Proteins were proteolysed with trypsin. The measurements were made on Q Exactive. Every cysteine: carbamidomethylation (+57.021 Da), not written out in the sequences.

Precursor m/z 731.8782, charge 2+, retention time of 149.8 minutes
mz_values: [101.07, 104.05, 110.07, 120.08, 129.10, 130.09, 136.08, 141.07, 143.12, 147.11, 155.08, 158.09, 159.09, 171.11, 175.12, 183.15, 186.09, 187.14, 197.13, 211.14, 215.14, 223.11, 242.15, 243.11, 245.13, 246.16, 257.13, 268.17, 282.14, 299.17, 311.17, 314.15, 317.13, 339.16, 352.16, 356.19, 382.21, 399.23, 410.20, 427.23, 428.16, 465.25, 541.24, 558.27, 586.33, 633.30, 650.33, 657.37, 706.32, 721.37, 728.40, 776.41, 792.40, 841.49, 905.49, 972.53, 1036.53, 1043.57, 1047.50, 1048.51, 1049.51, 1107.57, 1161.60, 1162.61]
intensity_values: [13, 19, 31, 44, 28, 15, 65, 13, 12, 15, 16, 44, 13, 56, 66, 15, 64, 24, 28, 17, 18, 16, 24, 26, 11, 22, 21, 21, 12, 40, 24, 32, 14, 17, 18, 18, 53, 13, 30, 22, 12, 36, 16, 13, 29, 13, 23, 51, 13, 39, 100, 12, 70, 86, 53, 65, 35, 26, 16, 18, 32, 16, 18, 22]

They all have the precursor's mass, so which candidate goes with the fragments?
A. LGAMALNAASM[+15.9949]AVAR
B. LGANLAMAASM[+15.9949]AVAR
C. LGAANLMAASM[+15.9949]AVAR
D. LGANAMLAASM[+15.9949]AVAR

D, that is, LGANAMLAASM[+15.9949]AVAR.

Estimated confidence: confident, 99%
Marked peaks: {"y1": 175.12, "y2": 246.16, "y6": 650.33, "y7": 721.37, "y8": 792.40, "y9": 905.49, "y10": 1036.53, "y11": 1107.57, "b2": 171.11, "b3": 242.15, "b4": 356.19, "b5": 427.23, "b6": 558.27, "b11": 1047.50, "y1-NH3": 158.09, "y4-NH3": 399.23, "y6-CH4SO": 586.33, "y6-NH3": 633.30, "y7-CH4SO": 657.37, "y8-CH4SO": 728.40, "y9-CH4SO": 841.49, "y10-CH4SO": 972.53, "y11-CH4SO": 1043.57, "b4-NH3": 339.16, "b5-NH3": 410.20, "b6-NH3": 541.24, "a2": 143.12, "int(GAN)": 243.11, "int(ANA)": 257.13, "int(GANA)": 314.15, "int(NAM)": 317.13, "immonium M": 104.05, "b11 isotope": 1048.51}